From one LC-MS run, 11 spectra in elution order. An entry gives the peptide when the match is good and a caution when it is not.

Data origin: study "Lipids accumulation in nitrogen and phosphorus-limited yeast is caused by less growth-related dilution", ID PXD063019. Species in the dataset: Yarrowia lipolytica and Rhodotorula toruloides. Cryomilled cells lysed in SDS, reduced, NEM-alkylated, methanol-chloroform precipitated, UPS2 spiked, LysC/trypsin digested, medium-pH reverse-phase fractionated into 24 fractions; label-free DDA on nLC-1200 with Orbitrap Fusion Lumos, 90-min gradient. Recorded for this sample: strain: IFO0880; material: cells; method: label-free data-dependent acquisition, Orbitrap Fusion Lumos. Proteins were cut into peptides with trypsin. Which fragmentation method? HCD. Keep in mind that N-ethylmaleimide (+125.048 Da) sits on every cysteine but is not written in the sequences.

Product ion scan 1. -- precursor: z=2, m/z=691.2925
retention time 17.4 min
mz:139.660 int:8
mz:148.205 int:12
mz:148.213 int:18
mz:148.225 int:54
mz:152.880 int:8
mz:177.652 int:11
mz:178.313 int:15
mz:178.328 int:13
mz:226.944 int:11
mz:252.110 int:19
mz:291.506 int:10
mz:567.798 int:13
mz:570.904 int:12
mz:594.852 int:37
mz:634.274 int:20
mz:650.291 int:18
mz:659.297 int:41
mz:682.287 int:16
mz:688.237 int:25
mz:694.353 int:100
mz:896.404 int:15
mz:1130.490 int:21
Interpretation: MDFYMTSFDPK
Posterior probability: 0.60
Peaks accounted for: 682.287 -> precursor-H2O++; 688.237 -> b5+; 694.353 -> y6+

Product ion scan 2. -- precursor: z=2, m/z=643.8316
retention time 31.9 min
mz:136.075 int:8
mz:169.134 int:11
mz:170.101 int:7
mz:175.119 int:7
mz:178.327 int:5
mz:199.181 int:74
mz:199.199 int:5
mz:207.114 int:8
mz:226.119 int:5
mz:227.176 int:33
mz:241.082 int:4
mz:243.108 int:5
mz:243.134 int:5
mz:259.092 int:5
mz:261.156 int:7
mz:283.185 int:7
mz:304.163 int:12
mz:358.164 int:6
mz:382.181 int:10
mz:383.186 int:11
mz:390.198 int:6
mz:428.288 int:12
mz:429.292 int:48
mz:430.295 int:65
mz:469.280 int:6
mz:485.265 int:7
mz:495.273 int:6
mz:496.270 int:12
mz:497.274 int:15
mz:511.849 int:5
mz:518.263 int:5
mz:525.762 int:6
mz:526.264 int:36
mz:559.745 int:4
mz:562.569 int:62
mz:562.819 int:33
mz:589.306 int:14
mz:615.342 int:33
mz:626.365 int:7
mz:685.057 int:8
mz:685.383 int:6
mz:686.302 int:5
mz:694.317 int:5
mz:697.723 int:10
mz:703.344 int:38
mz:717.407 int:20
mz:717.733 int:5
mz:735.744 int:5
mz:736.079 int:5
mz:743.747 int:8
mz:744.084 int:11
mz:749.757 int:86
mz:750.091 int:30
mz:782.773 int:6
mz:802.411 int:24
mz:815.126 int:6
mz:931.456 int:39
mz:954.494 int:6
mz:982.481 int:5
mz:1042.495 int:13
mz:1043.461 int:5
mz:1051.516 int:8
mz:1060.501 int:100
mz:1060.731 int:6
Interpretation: LIEEVNAQEGGK
Posterior probability: 0.99
Peaks accounted for: 199.181 -> a2+; 227.176 -> b2+; 261.156 -> y3+; 358.164 -> int EEV; 390.198 -> y4+; 485.265 -> b4+; 518.263 -> y5+; 589.306 -> y6+; 703.344 -> y7+; 802.411 -> y8+; 931.456 -> y9+; 1042.495 -> y10-H2O+; 1043.461 -> y10-NH3+; 1060.501 -> y10+

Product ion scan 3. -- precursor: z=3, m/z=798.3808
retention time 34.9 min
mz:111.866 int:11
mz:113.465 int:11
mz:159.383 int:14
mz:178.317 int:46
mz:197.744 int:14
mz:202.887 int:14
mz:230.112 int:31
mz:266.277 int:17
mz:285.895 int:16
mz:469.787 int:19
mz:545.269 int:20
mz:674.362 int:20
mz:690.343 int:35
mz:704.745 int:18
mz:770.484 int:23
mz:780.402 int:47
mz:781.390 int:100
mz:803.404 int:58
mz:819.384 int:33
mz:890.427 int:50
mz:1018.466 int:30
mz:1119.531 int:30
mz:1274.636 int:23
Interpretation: RQFELETQGGGATQAEGTQQEK
Posterior probability: 0.90
Peaks accounted for: 230.112 -> int TQ; 545.269 -> b9++; 674.362 -> b5+; 690.343 -> y6+; 803.404 -> b6+; 819.384 -> y7+; 890.427 -> y8+; 1119.531 -> y10+

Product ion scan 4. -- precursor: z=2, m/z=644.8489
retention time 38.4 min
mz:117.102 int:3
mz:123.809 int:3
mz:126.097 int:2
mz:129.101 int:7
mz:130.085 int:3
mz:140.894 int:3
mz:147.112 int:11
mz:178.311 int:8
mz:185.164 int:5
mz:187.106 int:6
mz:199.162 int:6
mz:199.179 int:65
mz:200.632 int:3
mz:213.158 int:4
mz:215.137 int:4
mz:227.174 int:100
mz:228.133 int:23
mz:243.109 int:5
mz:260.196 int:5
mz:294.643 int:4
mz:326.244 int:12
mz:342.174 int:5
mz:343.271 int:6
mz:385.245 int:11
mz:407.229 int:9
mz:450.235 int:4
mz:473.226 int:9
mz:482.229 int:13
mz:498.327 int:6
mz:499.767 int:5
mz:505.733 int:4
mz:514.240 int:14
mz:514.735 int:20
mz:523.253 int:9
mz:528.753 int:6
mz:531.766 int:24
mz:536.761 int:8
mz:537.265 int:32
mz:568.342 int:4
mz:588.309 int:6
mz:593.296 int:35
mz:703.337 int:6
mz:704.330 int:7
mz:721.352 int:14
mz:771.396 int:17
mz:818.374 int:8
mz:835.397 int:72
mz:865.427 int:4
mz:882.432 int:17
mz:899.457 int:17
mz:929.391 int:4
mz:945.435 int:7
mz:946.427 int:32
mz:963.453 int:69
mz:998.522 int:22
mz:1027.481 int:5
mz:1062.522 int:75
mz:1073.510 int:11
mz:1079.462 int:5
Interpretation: LLVQNQGEM[Oxidation]LK
Posterior probability: 0.99
Peaks accounted for: 129.101 -> y1-H2O+; 130.085 -> y1-NH3+; 147.112 -> y1+; 185.164 -> int LV-CO; 199.179 -> a2+; 213.158 -> int LV; 227.174 -> b2+; 228.133 -> int VQ; 243.109 -> int QN; 260.196 -> y2+; 326.244 -> b3+; 342.174 -> int VQN; 407.229 -> y3+; 473.226 -> y8-H2O++; 482.229 -> y8++; 499.767 -> y9-CH4SO++; 523.253 -> y9-NH3++; 531.766 -> y9++; 568.342 -> b5+; 588.309 -> y10++; 593.296 -> y5+; 703.337 -> y6-H2O+; 704.330 -> y6-NH3+; 721.352 -> y6+; 771.396 -> y7-CH4SO+; 818.374 -> y7-NH3+; 835.397 -> y7+; 865.427 -> b8-NH3+; 899.457 -> y8-CH4SO+; 945.435 -> y8-H2O+; 946.427 -> y8-NH3+; 963.453 -> y8+; 998.522 -> y9-CH4SO+; 1062.522 -> y9+

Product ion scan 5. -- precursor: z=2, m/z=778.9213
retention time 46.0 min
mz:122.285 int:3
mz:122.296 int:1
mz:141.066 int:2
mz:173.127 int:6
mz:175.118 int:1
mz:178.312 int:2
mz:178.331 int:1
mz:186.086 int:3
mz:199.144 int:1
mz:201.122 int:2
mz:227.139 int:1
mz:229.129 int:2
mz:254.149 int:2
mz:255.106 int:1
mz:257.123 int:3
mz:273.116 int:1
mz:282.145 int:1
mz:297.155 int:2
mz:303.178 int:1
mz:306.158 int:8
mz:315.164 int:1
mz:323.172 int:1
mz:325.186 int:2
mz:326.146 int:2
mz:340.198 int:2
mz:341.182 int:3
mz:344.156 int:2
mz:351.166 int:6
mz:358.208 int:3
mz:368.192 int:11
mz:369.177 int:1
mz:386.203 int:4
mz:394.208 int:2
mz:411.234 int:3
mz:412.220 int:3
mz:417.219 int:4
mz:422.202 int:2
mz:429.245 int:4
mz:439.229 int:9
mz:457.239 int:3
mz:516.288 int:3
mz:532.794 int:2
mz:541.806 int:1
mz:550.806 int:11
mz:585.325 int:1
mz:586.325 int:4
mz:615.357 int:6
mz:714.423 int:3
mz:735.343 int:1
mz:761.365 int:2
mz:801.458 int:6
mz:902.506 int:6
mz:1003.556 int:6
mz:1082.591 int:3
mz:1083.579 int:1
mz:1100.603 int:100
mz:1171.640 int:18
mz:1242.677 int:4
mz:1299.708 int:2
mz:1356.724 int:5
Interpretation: SLGGAAPTTSVVVNGAR
Posterior probability: 0.99
Peaks accounted for: 173.127 -> a2+; 175.118 -> y1+; 186.086 -> int GGA; 199.144 -> int VV; 201.122 -> b2+; 229.129 -> y2-NH3+; 257.123 -> int GGAA; 297.155 -> b4-H2O+; 303.178 -> y3+; 315.164 -> b4+; 341.182 -> int AAPT; 358.208 -> a5+; 368.192 -> b5-H2O+; 386.203 -> b5+; 417.219 -> y4+; 429.245 -> a6+; 439.229 -> b6-H2O+; 457.239 -> b6+; 516.288 -> y5+; 541.806 -> y11-H2O++; 550.806 -> y11++; 585.325 -> int PTTSVV; 586.325 -> y12++; 615.357 -> y6+; 714.423 -> y7+; 801.458 -> y8+; 902.506 -> y9+; 1003.556 -> y10+; 1082.591 -> y11-H2O+; 1083.579 -> y11-NH3+; 1100.603 -> y11+; 1171.640 -> y12+; 1242.677 -> y13+; 1299.708 -> y14+; 1356.724 -> y15+

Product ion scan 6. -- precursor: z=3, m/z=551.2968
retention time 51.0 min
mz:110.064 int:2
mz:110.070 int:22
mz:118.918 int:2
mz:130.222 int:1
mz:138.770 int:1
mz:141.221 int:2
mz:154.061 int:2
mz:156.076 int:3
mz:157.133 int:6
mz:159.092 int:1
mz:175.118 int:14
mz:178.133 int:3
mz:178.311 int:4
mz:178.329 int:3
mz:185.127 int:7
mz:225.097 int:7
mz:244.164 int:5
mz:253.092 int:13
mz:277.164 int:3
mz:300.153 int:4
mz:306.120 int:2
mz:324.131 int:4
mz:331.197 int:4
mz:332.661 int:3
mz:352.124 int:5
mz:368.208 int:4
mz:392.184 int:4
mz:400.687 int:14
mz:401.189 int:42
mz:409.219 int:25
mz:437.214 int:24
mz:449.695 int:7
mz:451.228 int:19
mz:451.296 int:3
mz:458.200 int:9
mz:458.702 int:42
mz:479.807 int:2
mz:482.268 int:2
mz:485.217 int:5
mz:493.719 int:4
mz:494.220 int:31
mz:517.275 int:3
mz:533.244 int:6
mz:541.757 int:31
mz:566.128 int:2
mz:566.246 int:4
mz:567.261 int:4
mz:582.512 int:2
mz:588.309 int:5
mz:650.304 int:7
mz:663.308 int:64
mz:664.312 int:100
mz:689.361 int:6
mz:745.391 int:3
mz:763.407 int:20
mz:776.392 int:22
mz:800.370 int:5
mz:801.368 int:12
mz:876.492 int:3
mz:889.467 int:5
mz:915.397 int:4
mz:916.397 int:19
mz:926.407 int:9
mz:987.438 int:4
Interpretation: LPGHTGTVISTAWSPK
Posterior probability: 0.90
Peaks accounted for: 110.070 -> H immonium; 159.092 -> W immonium; 244.164 -> y2+; 331.197 -> y3+; 482.268 -> b10++; 517.275 -> y4+; 588.309 -> y5+; 689.361 -> y6+; 745.391 -> b8-H2O+; 763.407 -> b8+; 776.392 -> y7+; 876.492 -> b9+; 889.467 -> y8+

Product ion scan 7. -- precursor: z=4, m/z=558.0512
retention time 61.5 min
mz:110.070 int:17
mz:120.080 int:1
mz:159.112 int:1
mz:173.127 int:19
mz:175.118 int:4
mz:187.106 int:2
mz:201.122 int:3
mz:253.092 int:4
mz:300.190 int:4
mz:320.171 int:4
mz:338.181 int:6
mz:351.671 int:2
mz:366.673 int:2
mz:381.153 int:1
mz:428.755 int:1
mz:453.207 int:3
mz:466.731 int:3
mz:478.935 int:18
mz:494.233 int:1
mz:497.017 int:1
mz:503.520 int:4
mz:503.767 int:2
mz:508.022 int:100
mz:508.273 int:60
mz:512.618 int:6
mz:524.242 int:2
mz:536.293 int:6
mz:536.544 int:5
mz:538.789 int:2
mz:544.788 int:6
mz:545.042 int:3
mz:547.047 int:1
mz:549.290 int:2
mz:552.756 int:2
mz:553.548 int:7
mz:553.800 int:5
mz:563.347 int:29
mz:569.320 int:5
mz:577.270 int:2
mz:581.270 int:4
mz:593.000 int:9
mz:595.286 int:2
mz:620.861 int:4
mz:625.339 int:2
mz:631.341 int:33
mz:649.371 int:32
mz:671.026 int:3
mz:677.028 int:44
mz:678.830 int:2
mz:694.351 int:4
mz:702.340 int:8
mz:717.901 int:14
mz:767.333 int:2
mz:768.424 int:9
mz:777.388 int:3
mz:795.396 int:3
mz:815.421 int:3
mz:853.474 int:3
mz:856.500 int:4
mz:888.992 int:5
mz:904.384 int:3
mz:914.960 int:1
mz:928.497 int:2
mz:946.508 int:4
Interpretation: SLHDAGITHGDLRPPNFILR
Posterior probability: 0.99
Peaks accounted for: 110.070 -> H immonium; 120.080 -> F immonium; 173.127 -> a2+; 175.118 -> y1+; 201.122 -> b2+; 253.092 -> int HD; 320.171 -> b3-H2O+; 338.181 -> b3+; 381.153 -> int HDAG; 428.755 -> y7++; 453.207 -> b4+; 466.731 -> b9++; 478.935 -> y12+++; 508.022 -> y18++++; 508.273 -> y18++++ isotope; 512.618 -> y13+++; 524.242 -> b5+; 536.293 -> y19++++; 536.544 -> y19++++ isotope; 552.756 -> b11++; 553.548 -> precursor-H2O++++; 553.800 -> precursor-NH3++++; 563.347 -> y9++; 569.320 -> y15+++; 581.270 -> b6+; 593.000 -> y16+++; 620.861 -> y10++; 631.341 -> y17+++; 649.371 -> y11++; 677.028 -> y18+++; 678.830 -> b13-NH3++; 694.351 -> b7+; 717.901 -> y12++; 768.424 -> y13++; 777.388 -> b8-H2O+; 795.396 -> b8+; 853.474 -> y15++; 856.500 -> y7+; 888.992 -> y16++; 914.960 -> b17++; 946.508 -> y17++

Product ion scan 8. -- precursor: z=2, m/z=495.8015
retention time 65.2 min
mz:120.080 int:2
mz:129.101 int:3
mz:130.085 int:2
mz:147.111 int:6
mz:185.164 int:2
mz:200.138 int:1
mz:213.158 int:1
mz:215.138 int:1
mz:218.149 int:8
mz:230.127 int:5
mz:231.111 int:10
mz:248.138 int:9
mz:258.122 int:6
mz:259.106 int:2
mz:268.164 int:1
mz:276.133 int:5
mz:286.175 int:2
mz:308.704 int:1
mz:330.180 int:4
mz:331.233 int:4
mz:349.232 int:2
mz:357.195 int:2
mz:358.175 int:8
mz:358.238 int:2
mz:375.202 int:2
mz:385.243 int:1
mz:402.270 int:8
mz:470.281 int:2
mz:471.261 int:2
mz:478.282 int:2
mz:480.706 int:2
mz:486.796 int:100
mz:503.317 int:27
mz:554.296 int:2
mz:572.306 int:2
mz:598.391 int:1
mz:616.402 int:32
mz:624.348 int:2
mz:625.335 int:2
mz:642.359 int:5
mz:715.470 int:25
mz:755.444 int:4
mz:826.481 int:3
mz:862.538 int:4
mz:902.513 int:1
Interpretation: QFVLTALAK
Posterior probability: 0.99
Peaks accounted for: 120.080 -> F immonium; 129.101 -> y1-H2O+; 130.085 -> y1-NH3+; 147.111 -> y1+; 185.164 -> int VL-CO; 200.138 -> y2-H2O+; 213.158 -> int VL; 215.138 -> int LT; 218.149 -> y2+; 248.138 -> a2+; 258.122 -> b2-H2O+; 259.106 -> b2-NH3+; 268.164 -> int LTA-H2O; 276.133 -> b2+; 286.175 -> int LTA; 308.704 -> y6++; 331.233 -> y3+; 349.232 -> y7-H2O++; 357.195 -> b3-H2O+; 358.175 -> b3-NH3+; 358.238 -> y7++; 375.202 -> b3+; 385.243 -> y4-NH3+; 402.270 -> y4+; 471.261 -> b4-NH3+; 486.796 -> precursor-H2O++; 503.317 -> y5+; 572.306 -> b5-NH3+; 598.391 -> y6-H2O+; 616.402 -> y6+; 642.359 -> b6-H2O+; 715.470 -> y7+; 755.444 -> b7-H2O+; 826.481 -> b8-H2O+; 862.538 -> y8+

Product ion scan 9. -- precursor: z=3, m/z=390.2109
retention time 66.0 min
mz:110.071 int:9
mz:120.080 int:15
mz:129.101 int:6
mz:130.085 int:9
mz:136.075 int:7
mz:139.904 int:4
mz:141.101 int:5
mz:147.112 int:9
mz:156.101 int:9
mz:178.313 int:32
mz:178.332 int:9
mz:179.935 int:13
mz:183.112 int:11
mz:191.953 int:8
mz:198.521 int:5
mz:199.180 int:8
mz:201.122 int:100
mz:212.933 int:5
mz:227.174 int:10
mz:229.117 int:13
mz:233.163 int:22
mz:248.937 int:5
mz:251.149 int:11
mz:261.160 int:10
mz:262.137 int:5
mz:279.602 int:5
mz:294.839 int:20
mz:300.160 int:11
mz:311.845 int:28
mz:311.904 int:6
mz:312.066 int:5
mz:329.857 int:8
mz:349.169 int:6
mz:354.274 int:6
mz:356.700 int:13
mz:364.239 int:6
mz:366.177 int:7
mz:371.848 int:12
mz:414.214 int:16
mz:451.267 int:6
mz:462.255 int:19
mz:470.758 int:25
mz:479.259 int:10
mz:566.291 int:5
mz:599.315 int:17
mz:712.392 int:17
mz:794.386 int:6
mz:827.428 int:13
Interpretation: DILDLHLSDK
Posterior probability: 0.99
Peaks accounted for: 110.071 -> H immonium; 129.101 -> y1-H2O+; 130.085 -> y1-NH3+; 147.112 -> y1+; 199.180 -> int IL-CO; 201.122 -> a2+; 227.174 -> int IL; 229.117 -> b2+; 251.149 -> int LH; 262.137 -> y2+; 300.160 -> y5++; 349.169 -> y3+; 356.700 -> y6++; 366.177 -> int DLH; 414.214 -> y7++; 451.267 -> int LHLS; 462.255 -> y4+; 470.758 -> y8++; 479.259 -> int LDLH; 599.315 -> y5+; 712.392 -> y6+; 827.428 -> y7+

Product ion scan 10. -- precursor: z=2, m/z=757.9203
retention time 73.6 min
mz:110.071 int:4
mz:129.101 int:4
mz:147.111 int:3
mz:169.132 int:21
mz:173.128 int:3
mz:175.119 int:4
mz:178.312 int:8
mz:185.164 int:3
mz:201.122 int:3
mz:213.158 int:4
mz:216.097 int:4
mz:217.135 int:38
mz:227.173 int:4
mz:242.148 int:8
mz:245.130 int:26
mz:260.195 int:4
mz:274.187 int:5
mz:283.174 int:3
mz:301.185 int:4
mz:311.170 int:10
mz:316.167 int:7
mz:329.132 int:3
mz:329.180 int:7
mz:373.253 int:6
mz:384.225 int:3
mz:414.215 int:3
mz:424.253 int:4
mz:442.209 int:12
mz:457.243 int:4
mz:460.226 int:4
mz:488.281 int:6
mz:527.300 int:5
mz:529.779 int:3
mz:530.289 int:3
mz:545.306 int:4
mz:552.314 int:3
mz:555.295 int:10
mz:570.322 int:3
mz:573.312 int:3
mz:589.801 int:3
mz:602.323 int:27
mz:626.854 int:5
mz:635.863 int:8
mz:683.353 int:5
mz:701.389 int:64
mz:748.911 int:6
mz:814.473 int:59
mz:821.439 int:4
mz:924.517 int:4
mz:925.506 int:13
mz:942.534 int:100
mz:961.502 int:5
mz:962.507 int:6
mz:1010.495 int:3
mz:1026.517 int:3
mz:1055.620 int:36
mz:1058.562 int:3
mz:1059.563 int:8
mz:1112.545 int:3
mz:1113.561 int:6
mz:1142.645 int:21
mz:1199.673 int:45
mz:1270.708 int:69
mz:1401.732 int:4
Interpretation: LMAGSIQIVNDVVR
Posterior probability: 0.99
Peaks accounted for: 173.128 -> int SI-CO; 175.119 -> y1+; 185.164 -> int IV-CO; 201.122 -> int SI; 213.158 -> int IV; 216.097 -> int AGS; 217.135 -> a2+; 242.148 -> int IQ; 245.130 -> b2+; 274.187 -> y2+; 311.170 -> int SIQ-H2O; 316.167 -> b3+; 329.180 -> int SIQ; 373.253 -> y3+; 442.209 -> b5-H2O+; 460.226 -> b5+; 488.281 -> y4+; 555.295 -> b6-H2O+; 573.312 -> b6+; 602.323 -> y5+; 626.854 -> y12-H2O++; 635.863 -> y12++; 683.353 -> b7-H2O+; 701.389 -> y6+; 748.911 -> precursor-H2O++; 814.473 -> y7+; 924.517 -> y8-H2O+; 925.506 -> y8-NH3+; 942.534 -> y8+; 1055.620 -> y9+; 1142.645 -> y10+; 1199.673 -> y11+; 1270.708 -> y12+; 1401.732 -> y13+

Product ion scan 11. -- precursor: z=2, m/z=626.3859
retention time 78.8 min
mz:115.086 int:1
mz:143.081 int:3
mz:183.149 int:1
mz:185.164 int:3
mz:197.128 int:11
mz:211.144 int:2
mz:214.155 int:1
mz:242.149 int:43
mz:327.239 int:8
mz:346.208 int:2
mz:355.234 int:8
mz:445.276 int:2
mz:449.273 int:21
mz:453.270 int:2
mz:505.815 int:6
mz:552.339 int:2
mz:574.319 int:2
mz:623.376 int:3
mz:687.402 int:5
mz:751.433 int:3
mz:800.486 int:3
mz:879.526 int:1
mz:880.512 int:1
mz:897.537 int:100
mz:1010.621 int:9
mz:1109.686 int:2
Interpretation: AAVIPLLEVAQK
Posterior probability: 0.99
Peaks accounted for: 115.086 -> a2+; 143.081 -> b2+; 183.149 -> int IP-CO; 211.144 -> int IP; 214.155 -> a3+; 242.149 -> b3+; 327.239 -> a4+; 346.208 -> y3+; 355.234 -> b4+; 445.276 -> y4+; 449.273 -> y8++; 453.270 -> int PLLE; 505.815 -> y9++; 552.339 -> int PLLEV; 574.319 -> y5+; 623.376 -> int PLLEVA; 687.402 -> y6+; 800.486 -> y7+; 879.526 -> y8-H2O+; 880.512 -> y8-NH3+; 897.537 -> y8+; 1010.621 -> y9+; 1109.686 -> y10+